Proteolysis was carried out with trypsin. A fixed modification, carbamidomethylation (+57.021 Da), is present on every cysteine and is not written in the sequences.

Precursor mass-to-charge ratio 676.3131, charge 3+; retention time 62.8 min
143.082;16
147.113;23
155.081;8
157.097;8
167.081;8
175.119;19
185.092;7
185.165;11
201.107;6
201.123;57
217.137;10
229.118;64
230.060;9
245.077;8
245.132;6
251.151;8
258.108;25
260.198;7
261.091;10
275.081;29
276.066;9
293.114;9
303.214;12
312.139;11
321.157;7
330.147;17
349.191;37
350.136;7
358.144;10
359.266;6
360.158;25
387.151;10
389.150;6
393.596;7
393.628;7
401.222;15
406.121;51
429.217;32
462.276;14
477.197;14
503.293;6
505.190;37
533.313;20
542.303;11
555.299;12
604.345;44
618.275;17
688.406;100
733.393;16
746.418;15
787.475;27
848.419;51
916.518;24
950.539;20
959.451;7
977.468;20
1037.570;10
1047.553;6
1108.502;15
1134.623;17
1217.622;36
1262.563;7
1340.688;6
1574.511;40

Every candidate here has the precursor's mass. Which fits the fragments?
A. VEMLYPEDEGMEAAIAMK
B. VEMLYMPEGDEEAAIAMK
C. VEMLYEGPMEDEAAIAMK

The peptide is VEMLYEGPMEDEAAIAMK (C). The matched b and y ions number 8 for A, 9 for B and 11 for C.

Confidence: 99%
Identified fragments:
mz,ion
147.113,y_1
201.123,a_2
229.118,b_2
349.191,y_3
350.136,int. YEG
358.144,int. PME
360.158,b_3
387.151,int. DEAA
462.276,y_4
533.313,y_5
604.345,y_6
733.393,y_7
848.419,y_8
959.451,y_9-H2O
977.468,y_9
1108.502,y_10